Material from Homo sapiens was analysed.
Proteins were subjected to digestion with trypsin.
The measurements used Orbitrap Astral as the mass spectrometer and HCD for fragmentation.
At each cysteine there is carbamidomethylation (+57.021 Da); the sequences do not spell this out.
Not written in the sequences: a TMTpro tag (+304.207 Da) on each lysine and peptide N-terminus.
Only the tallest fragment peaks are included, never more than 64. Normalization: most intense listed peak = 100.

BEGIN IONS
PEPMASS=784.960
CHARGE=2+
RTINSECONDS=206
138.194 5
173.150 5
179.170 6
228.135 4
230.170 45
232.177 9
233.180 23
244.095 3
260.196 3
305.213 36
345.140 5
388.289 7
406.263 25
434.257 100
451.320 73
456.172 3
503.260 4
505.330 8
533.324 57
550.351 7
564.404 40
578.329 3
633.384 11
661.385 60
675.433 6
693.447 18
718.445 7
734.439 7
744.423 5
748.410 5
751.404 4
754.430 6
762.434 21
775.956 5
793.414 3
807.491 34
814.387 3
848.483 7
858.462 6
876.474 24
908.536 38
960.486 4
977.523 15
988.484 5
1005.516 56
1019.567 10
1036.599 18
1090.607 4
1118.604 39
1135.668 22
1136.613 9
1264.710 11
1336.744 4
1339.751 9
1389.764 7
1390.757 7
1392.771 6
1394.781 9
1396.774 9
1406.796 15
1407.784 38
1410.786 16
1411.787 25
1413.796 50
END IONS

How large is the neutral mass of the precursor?
1567.905 Da, where the mass equals 2 times (m/z − 1.00728).

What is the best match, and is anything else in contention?
EVQTNELK
P(correct): 0.99

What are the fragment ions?
int. VQ	228.135
int. NE	244.095
cleaved tag	305.213
int. TNE	345.140
a1	406.263
b1	434.257
y1	451.320
a2	505.330
b2	533.324
y2	564.404
a3	633.384
b3	661.385
y3-18	675.433
y3	693.447
a4	734.439
b4-18	744.423
b4	762.434
precursor-18^2	775.956
y4	807.491
a5	848.483
b5-18	858.462
b5	876.474
y5	908.536
a6	977.523
b6-17	988.484
b6	1005.516
y6-17	1019.567
y6	1036.599
a7	1090.607
b7	1118.604
y7	1135.668

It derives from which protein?
Band 4.1-like protein 2 (EPB41L2, O43491), residues 196 to 203.

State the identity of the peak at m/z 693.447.
mz=693.447; ion=y3; description=the last 3 residues (ELK), charge 1+

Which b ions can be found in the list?
b1, b2, b3, b4, b5, b6 and b7.

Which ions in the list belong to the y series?
y1, y2, y3, y4, y5, y6 and y7.